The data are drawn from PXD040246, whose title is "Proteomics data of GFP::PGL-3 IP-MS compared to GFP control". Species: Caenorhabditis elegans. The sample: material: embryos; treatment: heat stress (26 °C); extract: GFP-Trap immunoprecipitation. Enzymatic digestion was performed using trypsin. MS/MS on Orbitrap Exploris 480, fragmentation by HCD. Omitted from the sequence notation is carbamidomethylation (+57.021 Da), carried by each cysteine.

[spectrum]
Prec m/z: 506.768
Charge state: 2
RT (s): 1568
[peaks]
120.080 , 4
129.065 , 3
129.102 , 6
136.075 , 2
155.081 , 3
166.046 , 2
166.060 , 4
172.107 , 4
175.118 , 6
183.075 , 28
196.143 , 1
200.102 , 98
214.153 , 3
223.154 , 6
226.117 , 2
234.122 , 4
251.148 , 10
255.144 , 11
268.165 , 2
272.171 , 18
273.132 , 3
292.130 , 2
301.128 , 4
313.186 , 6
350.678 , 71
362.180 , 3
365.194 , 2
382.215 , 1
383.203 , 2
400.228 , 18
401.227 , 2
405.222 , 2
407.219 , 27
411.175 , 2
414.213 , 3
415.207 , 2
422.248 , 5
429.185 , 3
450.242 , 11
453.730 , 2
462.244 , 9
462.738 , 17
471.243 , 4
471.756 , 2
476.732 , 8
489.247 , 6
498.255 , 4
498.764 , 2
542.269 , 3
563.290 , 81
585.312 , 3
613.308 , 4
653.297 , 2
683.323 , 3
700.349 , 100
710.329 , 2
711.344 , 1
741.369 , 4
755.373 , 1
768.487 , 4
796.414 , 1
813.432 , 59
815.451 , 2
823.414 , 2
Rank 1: AQIHYQPR (99%)
Elemental formula: C45H69N15O12
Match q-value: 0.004
Source protein: Vitellogenin-6 (vit-6, P18948)
Protein positions: 1312-1319
Species: Caenorhabditis elegans
Interpreted peaks: {"y1": 175.118, "y2": 272.171, "y3": 400.228, "y4": 563.290, "y5": 700.349, "y5^2": 350.678, "y6": 813.432, "y6^2": 407.219, "b2": 200.102, "b3": 313.186, "b4": 450.242, "b5": 613.308, "b6": 741.369, "y2-NH3": 255.144, "y3-H2O": 382.215, "y3-NH3": 383.203, "y5-NH3": 683.323, "y7-NH3^2": 462.738, "b2-NH3": 183.075, "b6-H2O^2": 362.180, "a2": 172.107, "a4": 422.248, "a5": 585.312, "p-NH3^2": 498.255, "int IH-CO": 223.154, "int QP": 226.117, "int IH": 251.148, "int HY-CO": 273.132, "int YQ": 292.130, "int HY": 301.128, "int IHY": 414.213, "int HYQ": 429.185, "int QIHY": 542.269, "Imm-Y": 136.075}